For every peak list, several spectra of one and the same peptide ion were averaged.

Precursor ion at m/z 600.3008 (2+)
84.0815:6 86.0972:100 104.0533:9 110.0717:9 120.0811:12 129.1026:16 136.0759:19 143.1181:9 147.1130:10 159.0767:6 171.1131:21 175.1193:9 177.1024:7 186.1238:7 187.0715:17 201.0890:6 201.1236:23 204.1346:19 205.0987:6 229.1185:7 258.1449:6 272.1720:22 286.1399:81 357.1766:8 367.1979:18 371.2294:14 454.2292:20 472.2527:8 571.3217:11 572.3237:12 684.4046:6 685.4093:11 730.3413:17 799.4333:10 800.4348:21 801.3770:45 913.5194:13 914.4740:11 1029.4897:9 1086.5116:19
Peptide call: LGDIAEFSYGK, 0.99
Modifications: none; Calculated monoisotopic mass: 1198.5870 Da; Share of listed intensity explained: 70%; Cleavages seen: 9 of 10; Stretches of unproven order: E6-F7
Explained peaks: immonium L/I 86.0972, b3 286.1399, y7 801.3770, internal DI-CO 201.1236, b2 171.1131, y4 454.2292, immonium Y 136.0759, y2 204.1346, y10 1086.5116, y3 367.1979, y6 730.3413, y1-H2O 129.1026, immonium F 120.0811, y1 147.1130, a2 143.1181, y9 1029.4897, internal GDIA 357.1766, y2-H2O 186.1238, internal DI 229.1185, immonium K-NH3 84.0815, a3 258.1449, internal AE 201.0890

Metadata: Species of origin: Escherichia coli. The spectra were recorded with HCD fragmentation.